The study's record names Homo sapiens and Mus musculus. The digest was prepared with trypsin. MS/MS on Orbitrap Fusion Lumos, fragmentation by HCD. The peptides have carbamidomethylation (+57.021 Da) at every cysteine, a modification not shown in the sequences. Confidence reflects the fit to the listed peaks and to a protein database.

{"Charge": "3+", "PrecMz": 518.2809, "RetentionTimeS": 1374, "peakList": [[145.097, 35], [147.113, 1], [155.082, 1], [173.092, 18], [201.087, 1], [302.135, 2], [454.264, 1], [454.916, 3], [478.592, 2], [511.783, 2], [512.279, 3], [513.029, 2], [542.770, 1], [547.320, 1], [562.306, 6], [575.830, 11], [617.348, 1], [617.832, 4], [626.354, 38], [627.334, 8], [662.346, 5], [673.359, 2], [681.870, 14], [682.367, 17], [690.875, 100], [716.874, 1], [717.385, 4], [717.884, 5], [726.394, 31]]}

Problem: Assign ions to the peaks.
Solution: [(147.113, "y1"), (547.320, "y8++"), (575.830, "y9++"), (626.354, "y10++"), (690.875, "y11++"), (726.394, "y12++"), (173.092, "b2"), (302.135, "b3"), (617.348, "y10-H2O++"), (681.870, "y11-H2O++"), (682.367, "y11-NH3++"), (717.385, "y12-H2O++"), (717.884, "y12-NH3++"), (155.082, "b2-H2O"), (145.097, "a2"), (512.279, "parent-H2O+++"), (201.087, "internal AE")]

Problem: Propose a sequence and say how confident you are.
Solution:
#1 TAETGYMQRRLVK (high, 99%)

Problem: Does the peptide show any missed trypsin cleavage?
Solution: Yes; the enzyme missed 2, after R9 and R10.

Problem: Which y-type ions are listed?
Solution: y1, y8, y9, y10, y11 and y12.

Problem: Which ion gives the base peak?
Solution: m/z 690.875: y11++, the last 11 residues (ETGYMQRRLVK), charge 2+.